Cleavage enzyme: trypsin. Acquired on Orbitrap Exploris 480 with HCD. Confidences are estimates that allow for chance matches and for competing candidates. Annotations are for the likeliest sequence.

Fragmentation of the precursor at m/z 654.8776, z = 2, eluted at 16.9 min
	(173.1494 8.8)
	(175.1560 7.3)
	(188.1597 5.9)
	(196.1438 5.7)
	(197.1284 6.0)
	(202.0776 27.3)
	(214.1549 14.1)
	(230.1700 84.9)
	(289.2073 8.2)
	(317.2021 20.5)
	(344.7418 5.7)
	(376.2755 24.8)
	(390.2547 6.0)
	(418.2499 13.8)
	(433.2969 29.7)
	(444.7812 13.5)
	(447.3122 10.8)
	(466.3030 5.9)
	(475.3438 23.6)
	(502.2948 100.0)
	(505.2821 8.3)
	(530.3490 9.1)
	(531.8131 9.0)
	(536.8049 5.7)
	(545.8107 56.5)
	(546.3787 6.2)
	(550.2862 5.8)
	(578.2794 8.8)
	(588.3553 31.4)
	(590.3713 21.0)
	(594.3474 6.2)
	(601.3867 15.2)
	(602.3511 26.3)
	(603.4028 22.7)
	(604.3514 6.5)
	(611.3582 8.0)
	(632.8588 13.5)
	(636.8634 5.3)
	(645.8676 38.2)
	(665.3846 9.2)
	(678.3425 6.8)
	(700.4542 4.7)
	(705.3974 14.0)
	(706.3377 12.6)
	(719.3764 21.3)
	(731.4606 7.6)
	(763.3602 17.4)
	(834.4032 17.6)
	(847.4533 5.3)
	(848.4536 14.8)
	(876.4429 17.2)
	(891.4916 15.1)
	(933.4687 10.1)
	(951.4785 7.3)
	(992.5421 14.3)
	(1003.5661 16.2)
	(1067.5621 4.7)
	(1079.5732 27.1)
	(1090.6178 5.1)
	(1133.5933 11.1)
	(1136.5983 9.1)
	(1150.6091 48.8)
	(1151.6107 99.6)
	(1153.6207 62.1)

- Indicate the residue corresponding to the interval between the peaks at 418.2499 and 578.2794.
  Observed difference: 160.0295. Matching residue: cysteine (C) with carbamidomethylation. Residue mass: 160.0306.

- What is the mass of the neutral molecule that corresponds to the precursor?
  1307.741 Da [(m/z − 1.00728) × 2].

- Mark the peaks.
  intact tag = 230.1700; a1 = 289.2073; b1 = 317.2021; y1 = 376.2755; a2 = 390.2547; b2 = 418.2499; y2 = 433.2969; y3 = 546.3787; a3 = 550.2862; b3 = 578.2794; y4 = 603.4028; precursor-18^2 = 645.8676; a4 = 678.3425; b4 = 706.3377; y5 = 731.4606; b5 = 763.3602; a6 = 848.4536; b6 = 876.4429; y6 = 891.4916; b7 = 933.4687; y7 = 992.5421

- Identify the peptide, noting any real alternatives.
  #1 (tmt)-STC(cam)QGIGK(tmt) | 0.90

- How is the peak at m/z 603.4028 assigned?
  It is y4 at m/z 603.4028: the last 4 residues (GIGK), charge 1+.

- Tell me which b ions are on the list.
  b1, b2, b3, b4, b5, b6 and b7.